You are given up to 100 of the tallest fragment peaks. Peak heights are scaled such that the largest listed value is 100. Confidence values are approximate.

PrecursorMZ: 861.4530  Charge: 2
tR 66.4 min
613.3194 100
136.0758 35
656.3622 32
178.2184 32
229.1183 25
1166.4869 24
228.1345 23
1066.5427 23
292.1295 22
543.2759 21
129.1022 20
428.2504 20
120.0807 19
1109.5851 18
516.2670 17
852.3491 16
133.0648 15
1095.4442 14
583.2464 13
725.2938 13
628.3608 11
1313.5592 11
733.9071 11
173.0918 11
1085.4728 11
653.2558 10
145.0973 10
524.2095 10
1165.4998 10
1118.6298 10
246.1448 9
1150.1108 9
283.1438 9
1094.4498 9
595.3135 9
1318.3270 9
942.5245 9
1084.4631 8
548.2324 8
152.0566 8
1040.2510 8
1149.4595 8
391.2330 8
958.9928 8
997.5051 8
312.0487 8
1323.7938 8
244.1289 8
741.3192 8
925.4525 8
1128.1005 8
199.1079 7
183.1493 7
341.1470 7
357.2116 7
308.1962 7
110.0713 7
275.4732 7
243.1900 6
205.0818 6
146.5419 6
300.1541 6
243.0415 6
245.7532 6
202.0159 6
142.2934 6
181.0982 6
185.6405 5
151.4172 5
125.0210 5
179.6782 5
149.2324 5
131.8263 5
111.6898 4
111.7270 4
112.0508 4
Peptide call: VEKDAIPENLPPLTAD
Match confidence: probable
Other possibilities: n/a
Formula: C76H124N18O27
Error: +1.8 ppm
Cleavages seen: 7 of 15
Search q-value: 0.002
Organism: Bos taurus
What each peak is: y2 at 205.0818, b2 at 229.1183, internal DAI at 300.1541, internal LPP at 308.1962, internal PEN at 341.1470, b3 at 357.2116, internal KDAI at 428.2504, y5 at 516.2670, b5 at 543.2759, y6-18 at 595.3135, y6 at 613.3194, b6 at 656.3622, y10 at 1066.5427, b10 at 1109.5851

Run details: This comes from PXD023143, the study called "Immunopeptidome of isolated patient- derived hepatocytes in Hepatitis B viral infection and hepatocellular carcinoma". organism=Homo sapiens. Conditions of this sample: extract: HLA-I bound peptides (immunoprecipitation). The experiment did not involve protease digestion of the sample. The mass spectrometer used was Orbitrap Fusion Lumos, with HCD as the fragmentation method.